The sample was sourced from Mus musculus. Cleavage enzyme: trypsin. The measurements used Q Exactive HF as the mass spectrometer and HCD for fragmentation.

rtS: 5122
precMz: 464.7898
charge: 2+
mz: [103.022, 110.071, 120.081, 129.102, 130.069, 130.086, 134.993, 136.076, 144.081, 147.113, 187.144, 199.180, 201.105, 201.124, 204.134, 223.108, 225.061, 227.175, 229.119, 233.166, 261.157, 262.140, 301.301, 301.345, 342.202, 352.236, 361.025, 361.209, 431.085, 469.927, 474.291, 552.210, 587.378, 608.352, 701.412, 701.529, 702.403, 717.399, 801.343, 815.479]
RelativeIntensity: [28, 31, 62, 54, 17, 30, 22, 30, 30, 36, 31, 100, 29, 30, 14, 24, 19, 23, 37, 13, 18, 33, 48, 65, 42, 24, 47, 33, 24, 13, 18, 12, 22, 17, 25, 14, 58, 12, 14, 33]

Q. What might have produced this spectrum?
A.
* LLDLLVDK | confident

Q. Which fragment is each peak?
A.
* 129.102 = y1-H2O
* 130.086 = y1-NH3
* 147.113 = y1
* 199.180 = a2
* 227.175 = b2
* 262.140 = y2
* 342.202 = b3
* 361.209 = y3
* 474.291 = y4
* 587.378 = y5
* 702.403 = y6
* 815.479 = y7

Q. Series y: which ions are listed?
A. y1, y2, y3, y4, y5, y6 and y7.